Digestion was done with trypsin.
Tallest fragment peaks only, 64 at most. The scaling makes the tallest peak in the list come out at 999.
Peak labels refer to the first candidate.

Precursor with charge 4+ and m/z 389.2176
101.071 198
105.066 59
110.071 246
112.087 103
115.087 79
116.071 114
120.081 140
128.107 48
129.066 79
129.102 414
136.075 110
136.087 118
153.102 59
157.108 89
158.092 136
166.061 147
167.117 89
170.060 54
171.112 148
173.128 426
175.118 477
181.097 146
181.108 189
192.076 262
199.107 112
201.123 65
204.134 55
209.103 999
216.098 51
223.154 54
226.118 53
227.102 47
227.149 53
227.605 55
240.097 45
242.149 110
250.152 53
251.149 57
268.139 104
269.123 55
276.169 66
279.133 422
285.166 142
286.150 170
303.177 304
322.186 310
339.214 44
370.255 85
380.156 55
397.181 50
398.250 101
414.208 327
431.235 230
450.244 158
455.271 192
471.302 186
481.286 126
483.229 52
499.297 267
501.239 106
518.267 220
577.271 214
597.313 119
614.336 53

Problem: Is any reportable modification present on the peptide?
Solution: The answer is no.

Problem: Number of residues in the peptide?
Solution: The peptide is 13 residues long.

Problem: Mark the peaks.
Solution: 101.071: immonium Q; 110.071: immonium H; 112.087: immonium R-NH3; 120.081: immonium F; 157.108: y(1)-H2O; 158.092: y(1)-NH3; 171.112: PT-CO internal; 173.128: LS-CO internal; 175.118: y(1); 181.097: PT-H2O internal; 181.108: a(2); 199.107: PT internal; 201.123: LS internal; 209.103: b(2); 216.098: SQ internal; 223.154: HI-CO internal; 242.149: IQ internal; 251.149: HI internal; 276.169: FK internal; 285.166: y(2)-H2O; 286.150: y(2)-NH3; 303.177: y(2); 322.186: b(3); 414.208: y(3)-NH3; 431.235: y(3); 450.244: b(4); 501.239: y(4)-NH3; 518.267: y(4); 597.313: b(5)

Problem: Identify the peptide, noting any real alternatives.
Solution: AHIQFKPTLSQQR - 99%

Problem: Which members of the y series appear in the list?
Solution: y1, y2, y3 and y4.

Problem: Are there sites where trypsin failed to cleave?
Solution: None were missed.

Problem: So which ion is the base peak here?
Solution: The peak at m/z 209.103 is assigned to b(2), which represents the first 2 residues (AH), charge 1+.